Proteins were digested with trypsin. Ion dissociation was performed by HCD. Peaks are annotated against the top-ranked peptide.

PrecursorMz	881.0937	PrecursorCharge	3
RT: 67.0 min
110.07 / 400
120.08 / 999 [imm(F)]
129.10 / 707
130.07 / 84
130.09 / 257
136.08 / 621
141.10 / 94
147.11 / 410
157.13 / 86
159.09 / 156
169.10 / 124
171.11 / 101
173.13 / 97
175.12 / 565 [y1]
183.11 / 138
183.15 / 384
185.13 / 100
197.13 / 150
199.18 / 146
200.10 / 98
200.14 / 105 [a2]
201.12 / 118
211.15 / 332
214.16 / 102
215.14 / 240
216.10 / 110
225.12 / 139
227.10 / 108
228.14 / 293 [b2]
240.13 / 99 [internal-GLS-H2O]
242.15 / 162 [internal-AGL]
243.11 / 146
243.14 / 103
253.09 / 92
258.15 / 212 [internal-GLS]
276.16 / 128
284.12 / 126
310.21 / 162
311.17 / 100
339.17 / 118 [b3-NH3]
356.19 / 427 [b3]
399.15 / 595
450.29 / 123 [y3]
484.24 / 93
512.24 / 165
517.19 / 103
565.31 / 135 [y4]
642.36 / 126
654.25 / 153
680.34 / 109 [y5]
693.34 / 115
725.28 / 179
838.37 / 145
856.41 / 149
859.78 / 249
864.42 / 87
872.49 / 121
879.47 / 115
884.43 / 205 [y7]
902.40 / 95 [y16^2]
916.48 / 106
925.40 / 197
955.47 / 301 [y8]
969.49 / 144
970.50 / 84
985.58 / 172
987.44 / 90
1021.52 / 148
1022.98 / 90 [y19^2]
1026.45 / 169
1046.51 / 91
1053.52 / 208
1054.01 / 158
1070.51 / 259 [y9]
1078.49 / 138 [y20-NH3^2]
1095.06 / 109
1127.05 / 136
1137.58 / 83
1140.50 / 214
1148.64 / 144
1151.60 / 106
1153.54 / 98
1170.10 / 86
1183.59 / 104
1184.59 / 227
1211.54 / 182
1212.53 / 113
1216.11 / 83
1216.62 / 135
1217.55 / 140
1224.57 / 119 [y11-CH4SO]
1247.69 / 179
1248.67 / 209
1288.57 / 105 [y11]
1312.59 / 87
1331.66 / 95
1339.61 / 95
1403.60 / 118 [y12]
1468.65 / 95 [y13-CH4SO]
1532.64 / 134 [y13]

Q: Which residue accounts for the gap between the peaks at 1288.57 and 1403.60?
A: The gap comes to 115.03. The residue that fits is aspartate (D), residue mass 115.03.

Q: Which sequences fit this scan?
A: LNQLQAGLSALEDAM[Oxidation]DAGFDDFKR
Probability: 99%

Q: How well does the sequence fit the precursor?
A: Calculation gives m/z 881.0903, hence an error of +3.9 ppm.